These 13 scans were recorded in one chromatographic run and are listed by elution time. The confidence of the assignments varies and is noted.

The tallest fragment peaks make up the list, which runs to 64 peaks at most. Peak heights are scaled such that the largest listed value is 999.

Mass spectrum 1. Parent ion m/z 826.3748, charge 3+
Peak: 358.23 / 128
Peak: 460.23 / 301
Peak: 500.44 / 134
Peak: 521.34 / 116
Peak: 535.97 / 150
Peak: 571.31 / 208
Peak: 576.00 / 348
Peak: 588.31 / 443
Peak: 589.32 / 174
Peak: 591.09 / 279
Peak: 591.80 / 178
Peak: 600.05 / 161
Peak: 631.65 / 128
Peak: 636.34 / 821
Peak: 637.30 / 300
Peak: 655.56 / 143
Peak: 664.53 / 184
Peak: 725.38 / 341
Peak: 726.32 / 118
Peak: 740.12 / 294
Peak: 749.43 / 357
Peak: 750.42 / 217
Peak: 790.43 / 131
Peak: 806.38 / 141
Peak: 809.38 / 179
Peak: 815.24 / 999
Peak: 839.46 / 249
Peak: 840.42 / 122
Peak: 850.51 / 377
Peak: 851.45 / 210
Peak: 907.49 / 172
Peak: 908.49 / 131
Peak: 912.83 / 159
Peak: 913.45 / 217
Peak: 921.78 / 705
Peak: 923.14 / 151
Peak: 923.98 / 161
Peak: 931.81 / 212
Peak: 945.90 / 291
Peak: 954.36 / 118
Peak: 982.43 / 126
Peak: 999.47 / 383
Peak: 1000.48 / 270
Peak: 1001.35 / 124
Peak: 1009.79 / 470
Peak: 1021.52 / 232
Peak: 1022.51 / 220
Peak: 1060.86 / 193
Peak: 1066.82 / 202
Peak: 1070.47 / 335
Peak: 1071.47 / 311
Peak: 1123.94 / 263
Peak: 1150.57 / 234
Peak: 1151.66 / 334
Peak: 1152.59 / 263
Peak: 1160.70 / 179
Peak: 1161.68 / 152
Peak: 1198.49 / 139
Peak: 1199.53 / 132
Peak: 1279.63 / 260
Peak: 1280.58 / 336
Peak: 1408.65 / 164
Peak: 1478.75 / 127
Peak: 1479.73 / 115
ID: (tmt)-QYDLTGNEEQAC(cam)NHQNNGR (prob. 0.99)
Modified residues: a TMT 6/10/11-plex tag on the N-terminus and carbamidomethylation on C12
Calculated mass: 2476.0989 Da
Precursor mass error: +1.5 ppm
Intensity explained: 64%
Backbone bonds with an ion: 16 of 18
Protein's organism: Homo sapiens
Order not shown by the fragments: N17-R19
Peak annotations: 460.23 = y4; 588.31 = y5; 725.38 = y6; 839.46 = y7; 999.47 = y8; 500.44 = y8(2+); 1070.47 = y9; 535.97 = y9(2+); 1198.49 = y10; 600.05 = y10(2+); 664.53 = y11(2+); 921.78 = y16(2+); 1060.86 = y18(2+); 358.23 = b1; 521.34 = b2; 636.34 = b3; 749.43 = b4; 850.51 = b5; 907.49 = b6; 1021.52 = b7; 1150.57 = b8; 576.00 = b8(2+); 1279.63 = b9; 1478.75 = b11; 740.12 = b11(2+); 945.90 = b14(2+); 1009.79 = b15(2+); 1066.82 = b16(2+); 571.31 = y5-17; 982.43 = y8-17; 589.32 = y5+i; 637.30 = b3+i; 726.32 = y6+i; 750.42 = b4+i; 840.42 = y7+i; 851.45 = b5+i; 1000.48 = y8+i; 1199.53 = y10+i; 1479.73 = b11+i

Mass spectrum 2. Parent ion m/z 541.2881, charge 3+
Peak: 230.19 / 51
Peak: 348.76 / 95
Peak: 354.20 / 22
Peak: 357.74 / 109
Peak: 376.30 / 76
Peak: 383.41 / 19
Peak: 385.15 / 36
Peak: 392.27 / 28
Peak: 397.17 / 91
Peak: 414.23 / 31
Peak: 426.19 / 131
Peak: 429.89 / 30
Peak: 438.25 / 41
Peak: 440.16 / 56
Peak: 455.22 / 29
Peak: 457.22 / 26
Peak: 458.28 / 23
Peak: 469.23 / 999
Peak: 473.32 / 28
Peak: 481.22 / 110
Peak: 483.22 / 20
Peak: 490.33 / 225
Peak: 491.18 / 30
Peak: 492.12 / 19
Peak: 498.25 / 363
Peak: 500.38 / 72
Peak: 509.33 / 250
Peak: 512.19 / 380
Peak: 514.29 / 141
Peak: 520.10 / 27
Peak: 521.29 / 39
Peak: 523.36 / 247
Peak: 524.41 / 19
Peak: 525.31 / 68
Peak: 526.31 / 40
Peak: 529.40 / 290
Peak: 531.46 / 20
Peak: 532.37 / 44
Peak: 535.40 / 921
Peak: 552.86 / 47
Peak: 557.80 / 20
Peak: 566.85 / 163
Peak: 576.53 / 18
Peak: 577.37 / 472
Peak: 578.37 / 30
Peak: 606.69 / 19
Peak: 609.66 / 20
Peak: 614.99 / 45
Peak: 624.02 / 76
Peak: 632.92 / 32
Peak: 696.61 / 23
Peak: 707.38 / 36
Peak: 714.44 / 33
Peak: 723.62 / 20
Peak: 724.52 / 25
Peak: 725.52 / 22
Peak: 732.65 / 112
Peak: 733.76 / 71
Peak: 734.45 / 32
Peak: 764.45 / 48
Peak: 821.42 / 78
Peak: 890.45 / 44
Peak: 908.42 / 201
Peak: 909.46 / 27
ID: (tmt)-YQWGGSHSNK(tmt) (prob. 0.99)
Modified residues: a TMT 6/10/11-plex tag on the N-terminus and a TMT 6/10/11-plex tag on K10
Calculated mass: 1620.8414 Da
Precursor mass error: +0.6 ppm
Intensity explained: 43%
Backbone bonds with an ion: 8 of 9
Protein's organism: Homo sapiens
Order not shown by the fragments: Y1-Q2
Peak annotations: 376.30 = y1; 490.33 = y2; 577.37 = y3; 714.44 = y4; 357.74 = y4(2+); 429.89 = y6(2+); 521.29 = b2; 707.38 = b3; 764.45 = b4; 821.42 = b5; 908.42 = b6; 523.36 = b7(2+); 566.85 = b8(2+); 473.32 = y2-17; 890.45 = b6-18; 514.29 = b7-18(2+); 535.40 = precursor-18(3+); 491.18 = y2+i; 578.37 = y3+i; 909.46 = b6+i

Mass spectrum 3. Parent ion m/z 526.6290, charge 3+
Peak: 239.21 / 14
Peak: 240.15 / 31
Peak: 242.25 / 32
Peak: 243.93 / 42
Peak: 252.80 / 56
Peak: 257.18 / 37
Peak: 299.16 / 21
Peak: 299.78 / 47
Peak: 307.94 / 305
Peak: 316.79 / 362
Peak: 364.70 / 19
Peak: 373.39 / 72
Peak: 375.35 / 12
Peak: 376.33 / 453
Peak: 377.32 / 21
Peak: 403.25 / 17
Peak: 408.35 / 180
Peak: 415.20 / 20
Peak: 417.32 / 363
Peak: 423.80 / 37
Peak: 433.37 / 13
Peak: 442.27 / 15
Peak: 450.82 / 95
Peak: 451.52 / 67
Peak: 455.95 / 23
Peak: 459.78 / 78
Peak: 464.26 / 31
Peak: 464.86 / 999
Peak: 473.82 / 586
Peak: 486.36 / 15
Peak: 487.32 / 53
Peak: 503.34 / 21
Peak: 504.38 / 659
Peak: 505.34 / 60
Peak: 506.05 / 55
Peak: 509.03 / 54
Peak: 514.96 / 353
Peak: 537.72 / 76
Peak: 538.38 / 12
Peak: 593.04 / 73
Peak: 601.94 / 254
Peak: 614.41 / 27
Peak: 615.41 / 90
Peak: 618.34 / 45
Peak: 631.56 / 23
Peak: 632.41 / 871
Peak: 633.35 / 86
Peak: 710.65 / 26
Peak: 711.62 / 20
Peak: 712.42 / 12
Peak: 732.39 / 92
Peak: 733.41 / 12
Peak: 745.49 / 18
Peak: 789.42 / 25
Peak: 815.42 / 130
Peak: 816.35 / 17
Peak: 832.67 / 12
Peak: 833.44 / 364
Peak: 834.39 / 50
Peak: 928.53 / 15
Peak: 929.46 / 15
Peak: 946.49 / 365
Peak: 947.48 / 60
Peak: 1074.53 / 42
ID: (tmt)-QEMNTLQQK(tmt) (prob. 0.99)
Modified residues: a TMT 6/10/11-plex tag on the N-terminus and a TMT 6/10/11-plex tag on K9
Calculated mass: 1576.8649 Da
Precursor mass error: +0.2 ppm
Intensity explained: 78%
Backbone bonds with an ion: 6 of 8
Protein's organism: Homo sapiens
Order not shown by the fragments: Q1-M3
Peak annotations: 376.33 = y1; 504.38 = y2; 252.80 = y2(2+); 632.41 = y3; 316.79 = y3(2+); 745.49 = y4; 373.39 = y4(2+); 423.80 = y5(2+); 618.34 = b3; 732.39 = b4; 833.44 = b5; 417.32 = b5(2+); 946.49 = b6; 473.82 = b6(2+); 1074.53 = b7; 614.41 = y3-18; 615.41 = y3-17; 815.42 = b5-18; 408.35 = b5-18(2+); 464.86 = b6-18(2+); 601.94 = b8(2+) or y8-18(2+); 377.32 = y1+i; 505.34 = y2+i; 633.35 = y3+i; 733.41 = b4+i; 816.35 = b5-18+i; 834.39 = b5+i; 947.48 = b6+i

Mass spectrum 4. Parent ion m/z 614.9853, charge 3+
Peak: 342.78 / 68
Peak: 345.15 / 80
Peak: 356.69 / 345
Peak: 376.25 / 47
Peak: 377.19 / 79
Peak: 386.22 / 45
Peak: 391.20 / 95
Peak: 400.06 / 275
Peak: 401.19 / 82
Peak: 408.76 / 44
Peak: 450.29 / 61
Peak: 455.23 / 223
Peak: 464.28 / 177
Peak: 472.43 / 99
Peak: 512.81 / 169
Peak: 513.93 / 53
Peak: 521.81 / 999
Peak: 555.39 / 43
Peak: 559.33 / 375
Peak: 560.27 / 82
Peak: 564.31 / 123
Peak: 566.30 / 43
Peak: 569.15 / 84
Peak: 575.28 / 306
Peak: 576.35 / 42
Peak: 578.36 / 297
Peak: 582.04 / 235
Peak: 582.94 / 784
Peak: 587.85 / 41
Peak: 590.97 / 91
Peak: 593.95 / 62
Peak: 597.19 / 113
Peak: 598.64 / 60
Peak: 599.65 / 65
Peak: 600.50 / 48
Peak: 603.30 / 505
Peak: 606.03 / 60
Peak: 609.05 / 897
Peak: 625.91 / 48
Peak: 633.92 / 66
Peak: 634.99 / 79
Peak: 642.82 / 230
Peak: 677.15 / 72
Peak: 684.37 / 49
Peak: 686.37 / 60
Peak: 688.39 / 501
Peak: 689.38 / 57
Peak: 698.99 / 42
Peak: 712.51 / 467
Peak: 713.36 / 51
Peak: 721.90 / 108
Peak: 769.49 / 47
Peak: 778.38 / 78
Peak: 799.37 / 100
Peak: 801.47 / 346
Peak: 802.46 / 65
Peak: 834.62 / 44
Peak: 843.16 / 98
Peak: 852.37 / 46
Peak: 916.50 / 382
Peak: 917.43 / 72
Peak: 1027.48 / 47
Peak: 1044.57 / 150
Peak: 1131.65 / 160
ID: (tmt)-DTEHSQDLESALIR (prob. 0.99)
Modified residues: a TMT 6/10/11-plex tag on the N-terminus
Calculated mass: 1841.9322 Da
Precursor mass error: +1.0 ppm
Intensity explained: 64%
Backbone bonds with an ion: 11 of 13
Protein's organism: Homo sapiens
Order not shown by the fragments: T2-E3, I13-R14
Peak annotations: 472.43 = y4; 559.33 = y5; 688.39 = y6; 801.47 = y7; 916.50 = y8; 1044.57 = y9; 1131.65 = y10; 566.30 = y10(2+); 634.99 = y11(2+); 345.15 = b1; 575.28 = b3; 356.69 = b4(2+); 799.37 = b5; 400.06 = b5(2+); 464.28 = b6(2+); 521.81 = b7(2+); 578.36 = b8(2+); 642.82 = b9(2+); 686.37 = b10(2+); 721.90 = b11(2+); 778.38 = b12(2+); 512.81 = b7-18(2+); 684.37 = a4; 455.23 = y4-17 or b6-18(2+); 609.05 = precursor-18(3+); 560.27 = y5+i; 576.35 = b3+i; 689.38 = y6+i; 802.46 = y7+i; 917.43 = y8+i

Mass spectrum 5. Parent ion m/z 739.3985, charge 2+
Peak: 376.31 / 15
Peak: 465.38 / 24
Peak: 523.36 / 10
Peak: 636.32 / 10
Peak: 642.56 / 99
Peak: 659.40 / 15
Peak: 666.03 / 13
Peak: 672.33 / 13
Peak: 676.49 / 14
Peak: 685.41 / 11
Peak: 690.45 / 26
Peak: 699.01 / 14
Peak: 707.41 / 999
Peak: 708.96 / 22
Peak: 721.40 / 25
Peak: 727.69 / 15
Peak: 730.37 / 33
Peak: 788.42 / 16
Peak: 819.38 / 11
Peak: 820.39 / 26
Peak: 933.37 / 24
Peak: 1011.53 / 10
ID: (tmt)-AM(ox)LEEQLTAAR (prob. 0.60)
Peak annotations: 690.45 = b4; 642.56 = y6-17; 730.37 = precursor-18(2+)

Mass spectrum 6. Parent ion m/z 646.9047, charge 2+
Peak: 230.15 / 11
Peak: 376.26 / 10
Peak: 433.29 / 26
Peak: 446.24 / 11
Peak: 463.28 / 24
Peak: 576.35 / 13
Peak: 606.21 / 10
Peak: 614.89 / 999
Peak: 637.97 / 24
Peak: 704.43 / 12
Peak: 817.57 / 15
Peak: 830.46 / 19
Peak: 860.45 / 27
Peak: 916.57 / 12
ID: (tmt)-M(ox)VLQLSK(tmt) (prob. 0.90)
Modified residues: a TMT 6/10/11-plex tag on the N-terminus, oxidation on M1 and a TMT 6/10/11-plex tag on K7
Calculated mass: 1291.7939 Da
Precursor mass error: +0.7 ppm
Intensity explained: 7%
Backbone bonds with an ion: 3 of 6
Protein's organism: Homo sapiens
Order not shown by the fragments: M1-Q4
Peak annotations: 376.26 = y1; 463.28 = y2; 576.35 = y3; 830.46 = b5; 637.97 = precursor-18(2+)

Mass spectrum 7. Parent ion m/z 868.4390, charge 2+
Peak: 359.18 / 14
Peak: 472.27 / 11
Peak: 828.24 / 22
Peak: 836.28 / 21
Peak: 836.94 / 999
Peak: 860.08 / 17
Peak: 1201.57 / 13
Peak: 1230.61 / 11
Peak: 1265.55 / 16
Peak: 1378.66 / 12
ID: (tmt)-EIGFINYYGM(ox)QR (prob. 0.60)
Peak annotations: 359.18 = b1; 472.27 = b2

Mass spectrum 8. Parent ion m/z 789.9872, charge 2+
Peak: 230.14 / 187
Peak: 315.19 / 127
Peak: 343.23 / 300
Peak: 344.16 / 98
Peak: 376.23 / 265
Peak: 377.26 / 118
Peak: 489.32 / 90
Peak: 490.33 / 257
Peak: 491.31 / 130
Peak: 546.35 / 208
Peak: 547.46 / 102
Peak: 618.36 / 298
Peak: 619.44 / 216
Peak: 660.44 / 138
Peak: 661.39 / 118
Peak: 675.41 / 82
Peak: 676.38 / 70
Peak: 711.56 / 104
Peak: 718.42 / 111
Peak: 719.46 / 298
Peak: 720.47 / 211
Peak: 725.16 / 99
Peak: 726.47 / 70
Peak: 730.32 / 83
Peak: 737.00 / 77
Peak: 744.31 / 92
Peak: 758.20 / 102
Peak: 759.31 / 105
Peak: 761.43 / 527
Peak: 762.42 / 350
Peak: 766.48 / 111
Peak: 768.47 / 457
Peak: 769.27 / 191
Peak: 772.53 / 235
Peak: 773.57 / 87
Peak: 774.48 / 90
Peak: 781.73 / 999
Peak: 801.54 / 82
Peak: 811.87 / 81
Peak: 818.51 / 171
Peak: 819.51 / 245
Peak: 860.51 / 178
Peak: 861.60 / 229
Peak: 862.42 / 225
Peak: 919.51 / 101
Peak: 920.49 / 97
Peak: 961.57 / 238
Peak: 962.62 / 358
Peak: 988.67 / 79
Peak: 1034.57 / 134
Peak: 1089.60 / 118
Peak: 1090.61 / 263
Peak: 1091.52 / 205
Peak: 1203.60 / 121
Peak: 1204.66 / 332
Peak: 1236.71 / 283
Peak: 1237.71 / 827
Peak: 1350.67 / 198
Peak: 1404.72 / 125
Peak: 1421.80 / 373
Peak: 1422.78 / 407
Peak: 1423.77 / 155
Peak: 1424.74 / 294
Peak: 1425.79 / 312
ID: (tmt)-IFQTVTNGLK(tmt) (prob. 0.99)
Modified residues: a TMT 6/10/11-plex tag on the N-terminus and a TMT 6/10/11-plex tag on K10
Calculated mass: 1577.9547 Da
Precursor mass error: +3.3 ppm
Intensity explained: 32%
Backbone bonds with an ion: 9 of 9
Protein's organism: Homo sapiens
Order not shown by the fragments: none
Peak annotations: 376.23 = y1; 489.32 = y2; 546.35 = y3; 660.44 = y4; 761.43 = y5; 860.51 = y6; 961.57 = y7; 1089.60 = y8; 1236.71 = y9; 343.23 = b1; 490.33 = b2; 618.36 = b3; 719.46 = b4; 818.51 = b5; 919.51 = b6; 1090.61 = b8; 1203.60 = b9; 801.54 = b5-17; 315.19 = a1; 1091.52 = b8+i

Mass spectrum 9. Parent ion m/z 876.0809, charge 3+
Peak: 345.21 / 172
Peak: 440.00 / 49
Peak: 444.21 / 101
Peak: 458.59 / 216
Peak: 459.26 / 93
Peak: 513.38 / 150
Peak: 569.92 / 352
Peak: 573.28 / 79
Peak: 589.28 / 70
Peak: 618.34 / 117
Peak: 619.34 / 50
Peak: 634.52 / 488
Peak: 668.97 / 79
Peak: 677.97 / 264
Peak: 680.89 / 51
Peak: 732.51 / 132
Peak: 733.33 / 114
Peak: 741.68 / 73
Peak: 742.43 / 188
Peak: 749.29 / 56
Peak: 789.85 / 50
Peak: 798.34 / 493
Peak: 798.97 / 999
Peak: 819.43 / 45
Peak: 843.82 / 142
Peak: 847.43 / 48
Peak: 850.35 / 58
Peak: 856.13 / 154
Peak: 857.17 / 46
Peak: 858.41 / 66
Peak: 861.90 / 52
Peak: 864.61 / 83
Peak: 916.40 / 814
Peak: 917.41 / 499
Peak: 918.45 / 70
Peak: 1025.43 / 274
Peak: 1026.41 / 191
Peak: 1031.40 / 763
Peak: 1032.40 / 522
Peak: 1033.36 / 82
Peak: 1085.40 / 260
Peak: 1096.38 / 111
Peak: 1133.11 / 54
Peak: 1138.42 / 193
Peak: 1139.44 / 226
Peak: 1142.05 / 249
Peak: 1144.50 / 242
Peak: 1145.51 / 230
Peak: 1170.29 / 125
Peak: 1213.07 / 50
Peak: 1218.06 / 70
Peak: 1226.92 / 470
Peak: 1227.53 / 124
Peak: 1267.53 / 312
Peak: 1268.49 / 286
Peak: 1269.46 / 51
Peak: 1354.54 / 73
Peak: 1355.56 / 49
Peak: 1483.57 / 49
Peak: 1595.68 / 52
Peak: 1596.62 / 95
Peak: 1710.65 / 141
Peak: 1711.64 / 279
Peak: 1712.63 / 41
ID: (tmt)-QAC(cam)C(cam)EFLESQLDPSNC(cam)LGIR (prob. 0.99)
Modified residues: a TMT 6/10/11-plex tag on the N-terminus, carbamidomethylation on C3, carbamidomethylation on C4 and carbamidomethylation on C16
Calculated mass: 2625.2188 Da
Precursor mass error: +0.8 ppm
Intensity explained: 65%
Backbone bonds with an ion: 15 of 19
Protein's organism: Homo sapiens
Order not shown by the fragments: Q1-C3, E5-F6, S14-N15
Peak annotations: 345.21 = y3; 618.34 = y5; 819.43 = y7; 916.40 = y8; 1031.40 = y9; 1144.50 = y10; 573.28 = y10(2+); 589.28 = b3; 749.29 = b4; 1025.43 = b6; 513.38 = b6(2+); 1138.42 = b7; 569.92 = b7(2+); 1267.53 = b8; 634.52 = b8(2+); 1354.54 = b9; 677.97 = b9(2+); 741.68 = b10(2+); 1595.68 = b11; 798.34 = b11(2+); 1710.65 = b12; 856.13 = b12(2+); 1085.40 = b16(2+); 1170.29 = b18(2+); 1226.92 = b19(2+); 850.35 = a5; 619.34 = y5+i; 917.41 = y8+i; 1026.41 = b6+i; 1032.40 = y9+i; 1268.49 = b8+i; 1355.56 = b9+i

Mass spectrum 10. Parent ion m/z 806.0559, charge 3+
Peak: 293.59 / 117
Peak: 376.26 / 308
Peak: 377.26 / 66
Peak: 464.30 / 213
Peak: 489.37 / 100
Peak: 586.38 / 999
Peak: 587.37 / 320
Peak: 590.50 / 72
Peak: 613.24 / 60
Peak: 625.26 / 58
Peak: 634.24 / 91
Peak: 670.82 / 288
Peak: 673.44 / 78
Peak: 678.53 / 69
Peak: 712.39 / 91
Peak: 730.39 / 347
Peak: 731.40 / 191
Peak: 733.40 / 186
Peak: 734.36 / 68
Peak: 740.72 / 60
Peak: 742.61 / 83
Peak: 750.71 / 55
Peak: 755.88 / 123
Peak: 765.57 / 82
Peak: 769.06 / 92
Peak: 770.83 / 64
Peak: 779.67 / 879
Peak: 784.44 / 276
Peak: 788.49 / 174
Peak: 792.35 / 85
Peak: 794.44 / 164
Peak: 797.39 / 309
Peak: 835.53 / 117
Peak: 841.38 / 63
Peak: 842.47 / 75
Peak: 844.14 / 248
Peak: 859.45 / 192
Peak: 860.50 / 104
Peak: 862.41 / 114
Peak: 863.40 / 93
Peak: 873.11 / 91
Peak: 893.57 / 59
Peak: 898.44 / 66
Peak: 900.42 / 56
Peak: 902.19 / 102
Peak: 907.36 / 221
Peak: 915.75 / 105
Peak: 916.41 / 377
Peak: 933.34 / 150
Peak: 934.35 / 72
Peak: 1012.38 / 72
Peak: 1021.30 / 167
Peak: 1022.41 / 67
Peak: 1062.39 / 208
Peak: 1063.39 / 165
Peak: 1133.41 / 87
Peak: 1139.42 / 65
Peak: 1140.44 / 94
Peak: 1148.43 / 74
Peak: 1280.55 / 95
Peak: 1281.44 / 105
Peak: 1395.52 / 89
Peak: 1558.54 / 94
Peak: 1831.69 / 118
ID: (tmt)-IENSSWSM(ox)TFEERENRR (prob. 0.90)
Modified residues: a TMT 6/10/11-plex tag on the N-terminus and oxidation on M8
Calculated mass: 2415.1440 Da
Precursor mass error: +0.8 ppm
Intensity explained: 43%
Backbone bonds with an ion: 5 of 16
Protein's organism: Homo sapiens
Order not shown by the fragments: I1-N3, S5-T9, F10-E11, R13-R17
Peak annotations: 730.39 = y5; 859.45 = y6; 916.41 = y14(2+); 586.38 = b3; 673.44 = b4; 1281.44 = b9; 779.67 = b11(2+); 844.14 = b12(2+); 712.39 = y5-18; 841.38 = y6-18; 842.47 = y6-17; 907.36 = y14-17(2+) or y14-18(2+); 587.37 = b3+i; 731.40 = y5+i; 860.50 = y6+i

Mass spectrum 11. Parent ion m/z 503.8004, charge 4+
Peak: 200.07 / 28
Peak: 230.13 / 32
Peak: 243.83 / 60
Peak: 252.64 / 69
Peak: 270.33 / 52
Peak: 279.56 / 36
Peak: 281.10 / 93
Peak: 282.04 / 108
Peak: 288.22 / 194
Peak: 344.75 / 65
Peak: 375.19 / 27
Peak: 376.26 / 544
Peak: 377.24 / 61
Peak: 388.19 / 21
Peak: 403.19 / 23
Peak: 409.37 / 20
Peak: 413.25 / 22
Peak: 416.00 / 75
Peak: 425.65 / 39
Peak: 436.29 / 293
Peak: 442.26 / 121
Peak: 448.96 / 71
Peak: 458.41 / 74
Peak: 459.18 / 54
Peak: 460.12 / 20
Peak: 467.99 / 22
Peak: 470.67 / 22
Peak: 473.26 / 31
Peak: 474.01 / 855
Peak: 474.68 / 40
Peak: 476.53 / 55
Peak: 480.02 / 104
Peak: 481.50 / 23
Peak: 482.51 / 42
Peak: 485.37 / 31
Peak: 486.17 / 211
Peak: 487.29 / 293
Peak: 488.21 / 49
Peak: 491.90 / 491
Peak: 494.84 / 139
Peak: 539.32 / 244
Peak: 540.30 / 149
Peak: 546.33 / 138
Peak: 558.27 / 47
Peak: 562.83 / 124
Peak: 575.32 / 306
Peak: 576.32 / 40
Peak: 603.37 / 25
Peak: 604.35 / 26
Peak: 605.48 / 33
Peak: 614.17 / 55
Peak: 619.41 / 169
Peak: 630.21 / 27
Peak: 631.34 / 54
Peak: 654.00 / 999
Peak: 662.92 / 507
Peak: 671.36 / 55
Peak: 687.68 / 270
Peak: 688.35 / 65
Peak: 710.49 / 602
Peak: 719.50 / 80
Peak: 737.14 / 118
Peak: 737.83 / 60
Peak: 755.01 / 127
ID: (tmt)-HSLSELIDISIAQK(tmt) (prob. 0.99)
Modified residues: a TMT 6/10/11-plex tag on the N-terminus and a TMT 6/10/11-plex tag on K14
Calculated mass: 2011.1719 Da
Precursor mass error: +0.3 ppm
Intensity explained: 41%
Backbone bonds with an ion: 6 of 13
Protein's organism: Homo sapiens
Order not shown by the fragments: H1-D8
Peak annotations: 376.26 = y1; 575.32 = y3; 288.22 = y3(2+); 688.35 = y4; 562.83 = b8(2+); 619.41 = b9(2+); 662.92 = b10(2+); 755.01 = b12(2+); 487.29 = y2-17; 436.29 = b2-18; 710.49 = b11-18(2+); 539.32 = a3; 377.24 = y1+i; 488.21 = y2-17+i; 576.32 = y3+i

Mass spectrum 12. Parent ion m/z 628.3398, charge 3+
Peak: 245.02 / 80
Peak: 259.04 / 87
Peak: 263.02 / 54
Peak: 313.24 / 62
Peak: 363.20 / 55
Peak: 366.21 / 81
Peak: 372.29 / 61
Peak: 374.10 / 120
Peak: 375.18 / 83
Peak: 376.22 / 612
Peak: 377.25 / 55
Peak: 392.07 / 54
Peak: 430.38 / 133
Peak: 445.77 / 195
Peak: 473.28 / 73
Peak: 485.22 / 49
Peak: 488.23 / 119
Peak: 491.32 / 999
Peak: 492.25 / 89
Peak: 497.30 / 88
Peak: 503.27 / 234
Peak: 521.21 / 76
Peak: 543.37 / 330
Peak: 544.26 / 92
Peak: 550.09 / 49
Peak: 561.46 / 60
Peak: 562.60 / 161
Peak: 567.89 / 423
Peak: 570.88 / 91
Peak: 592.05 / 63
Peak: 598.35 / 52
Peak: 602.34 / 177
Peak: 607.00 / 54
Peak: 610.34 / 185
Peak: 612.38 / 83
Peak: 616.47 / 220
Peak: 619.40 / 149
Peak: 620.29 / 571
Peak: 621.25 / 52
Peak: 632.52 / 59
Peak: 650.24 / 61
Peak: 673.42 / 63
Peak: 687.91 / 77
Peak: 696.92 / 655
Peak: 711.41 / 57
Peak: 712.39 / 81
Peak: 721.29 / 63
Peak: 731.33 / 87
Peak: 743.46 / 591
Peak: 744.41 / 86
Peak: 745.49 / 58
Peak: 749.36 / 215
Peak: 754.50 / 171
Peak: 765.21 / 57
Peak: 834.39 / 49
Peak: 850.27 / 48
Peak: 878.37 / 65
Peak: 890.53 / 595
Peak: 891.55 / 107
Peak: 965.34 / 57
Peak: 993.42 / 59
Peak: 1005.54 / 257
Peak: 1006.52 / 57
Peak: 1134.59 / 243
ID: (tmt)-TVLSLFDEEEDK(tmt) (prob. 0.99)
Modified residues: a TMT 6/10/11-plex tag on the N-terminus and a TMT 6/10/11-plex tag on K12
Calculated mass: 1881.9977 Da
Precursor mass error: -0.1 ppm
Intensity explained: 76%
Backbone bonds with an ion: 9 of 11
Order not shown by the fragments: T1-V2, S4-L5
Peak annotations: 376.22 = y1; 491.32 = y2; 620.29 = y3; 749.36 = y4; 878.37 = y5; 993.42 = y6; 497.30 = y6(2+); 570.88 = y7(2+); 430.38 = b2; 543.37 = b3; 743.46 = b5; 890.53 = b6; 445.77 = b6(2+); 1005.54 = b7; 503.27 = b7(2+); 1134.59 = b8; 567.89 = b8(2+); 632.52 = b9(2+); 696.92 = b10(2+); 754.50 = b11(2+); 473.28 = y2-18; 731.33 = y4-18; 488.23 = y6-18(2+); 612.38 = b4-18; 687.91 = b10-18(2+); 602.34 = y3-18 or a4; 377.25 = y1+i; 492.25 = y2+i; 544.26 = b3+i; 621.25 = y3+i; 744.41 = b5+i; 891.55 = b6+i; 1006.52 = b7+i

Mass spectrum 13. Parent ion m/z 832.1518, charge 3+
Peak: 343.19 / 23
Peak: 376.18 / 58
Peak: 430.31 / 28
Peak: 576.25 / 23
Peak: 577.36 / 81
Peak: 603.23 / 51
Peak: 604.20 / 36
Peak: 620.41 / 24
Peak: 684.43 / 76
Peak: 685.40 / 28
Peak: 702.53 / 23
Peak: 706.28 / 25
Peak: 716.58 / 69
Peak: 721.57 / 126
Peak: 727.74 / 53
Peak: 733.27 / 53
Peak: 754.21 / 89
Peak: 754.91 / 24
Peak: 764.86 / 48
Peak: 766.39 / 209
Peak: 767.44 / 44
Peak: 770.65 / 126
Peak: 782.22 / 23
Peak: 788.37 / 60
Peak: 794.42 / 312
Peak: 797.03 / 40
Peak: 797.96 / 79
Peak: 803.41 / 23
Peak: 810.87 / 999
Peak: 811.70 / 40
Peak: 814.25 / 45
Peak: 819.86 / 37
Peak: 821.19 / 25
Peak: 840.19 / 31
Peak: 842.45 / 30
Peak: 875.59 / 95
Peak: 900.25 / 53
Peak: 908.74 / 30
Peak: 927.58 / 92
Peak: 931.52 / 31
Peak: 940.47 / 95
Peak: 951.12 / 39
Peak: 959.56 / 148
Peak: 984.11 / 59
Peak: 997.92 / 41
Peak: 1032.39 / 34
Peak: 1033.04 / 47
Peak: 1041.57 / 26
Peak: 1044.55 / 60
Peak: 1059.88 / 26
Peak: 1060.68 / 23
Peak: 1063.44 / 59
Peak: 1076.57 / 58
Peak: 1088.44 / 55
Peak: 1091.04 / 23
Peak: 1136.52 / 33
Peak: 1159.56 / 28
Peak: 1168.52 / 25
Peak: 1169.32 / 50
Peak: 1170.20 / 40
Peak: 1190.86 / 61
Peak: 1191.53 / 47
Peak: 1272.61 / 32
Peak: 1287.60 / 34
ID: (tmt)-ISFPPEYPFK(tmt)PPM(ox)IK(tmt) (prob. 0.90)
Modified residues: a TMT 6/10/11-plex tag on the N-terminus, a TMT 6/10/11-plex tag on K10, oxidation on M13 and a TMT 6/10/11-plex tag on K15
Calculated mass: 2493.4314 Da
Precursor mass error: +0.9 ppm
Intensity explained: 15%
Backbone bonds with an ion: 7 of 14
Protein's organism: Homo sapiens
Order not shown by the fragments: P4-E6, P8-P11, P12-I14
Peak annotations: 376.18 = y1; 733.27 = y4; 797.96 = y9(2+); 959.56 = y12(2+); 1033.04 = y13(2+); 1076.57 = y14(2+); 343.19 = b1; 430.31 = b2; 577.36 = b3; 900.25 = b6; 1063.44 = b7

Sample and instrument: Species: Homo sapiens. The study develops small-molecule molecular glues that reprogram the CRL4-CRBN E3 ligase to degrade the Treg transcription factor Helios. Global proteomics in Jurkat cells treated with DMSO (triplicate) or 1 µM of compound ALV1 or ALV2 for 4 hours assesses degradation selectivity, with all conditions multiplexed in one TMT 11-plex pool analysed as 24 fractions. Cleavage enzyme: trypsin. Tandem mass spectra were obtained on Orbitrap Fusion Lumos by means of CID fragmentation. Low-resolution MS/MS; allow 0.5 m/z on fragment masses.